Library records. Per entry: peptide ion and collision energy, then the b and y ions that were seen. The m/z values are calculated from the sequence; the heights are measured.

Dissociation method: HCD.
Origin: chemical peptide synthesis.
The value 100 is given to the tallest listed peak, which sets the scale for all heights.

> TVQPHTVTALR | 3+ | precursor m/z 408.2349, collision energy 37
175.119 60 y1
201.123 22 b2
288.203 8 y2
329.182 3 b3
359.240 14 y3
382.208 2 b7^2+
399.235 22 y7^2+
447.761 3 y8^2+
460.288 47 y4
559.356 54 y5
660.404 100 y6
763.410 1 b7
797.463 47 y7
894.516 14 y8

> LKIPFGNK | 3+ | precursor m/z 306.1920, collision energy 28
147.113 39 y1
242.186 60 b2
261.156 22 y2
281.653 21 y5^2+
318.177 100 y3
355.270 53 b3
452.323 11 b4
465.246 45 y4
562.298 69 y5
675.382 4 y6

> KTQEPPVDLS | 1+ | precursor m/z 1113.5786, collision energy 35
358.208 2 b3
487.251 8 b4
530.282 8 y5
584.304 5 b5
627.335 100 y6
780.425 5 b7
895.452 7 b8
1008.536 3 b9

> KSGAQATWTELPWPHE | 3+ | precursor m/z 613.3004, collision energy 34
137.081 1 b3^2+
148.060 11 y1
285.119 27 y2
322.672 2 b7^2+
333.156 20 y5^2+
344.193 2 b4
382.172 100 y3
389.698 2 y6^2+
466.235 1 b9^2+
472.251 4 b5
543.289 6 b6
568.251 6 y4
644.336 13 b7
665.304 40 y5
778.388 8 y6
830.416 8 b8
907.431 3 y7
931.463 5 b9
1008.479 4 y8
1060.506 15 b10
1173.590 2 b11

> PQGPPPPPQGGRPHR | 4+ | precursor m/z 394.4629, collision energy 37
175.119 42 y1
205.119 2 y3^2+
226.119 17 b2
283.140 73 b3
312.178 4 y2
380.193 100 b4
404.220 6 y7^2+
409.231 13 y3
452.747 69 y8^2+
477.246 33 b5
493.264 4 y14^3+
501.273 37 y9^2+
549.799 5 y10^2+
679.375 4 y6
807.433 2 y7
904.486 7 y8

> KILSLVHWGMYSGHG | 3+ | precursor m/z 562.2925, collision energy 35
213.098 100 y2
242.186 22 b2
270.120 41 y3
355.270 6 b3
357.152 41 y4
396.261 9 b7^2+
516.211 47 y9^2+
517.811 6 b9^2+
520.215 22 y5
555.386 6 b5
565.745 6 y10^2+
622.287 3 y11^2+
651.255 12 y6
654.455 16 b6
665.803 12 y12^2+
708.277 62 y7
722.346 22 y13^2+
778.888 9 y14^2+
791.514 9 b7
894.356 47 y8
1031.415 28 y9
1130.484 6 y10

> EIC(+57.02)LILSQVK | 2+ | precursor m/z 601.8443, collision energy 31
147.113 17 y1
243.134 14 b2
246.181 11 y2
374.240 6 y3
403.165 22 b3
461.272 52 y4
480.781 8 y8^2+
516.249 9 b4
537.323 3 y9^2+
574.356 90 y5
629.333 4 b5
687.440 100 y6
800.524 51 y7
957.507 7 b8
960.555 65 y8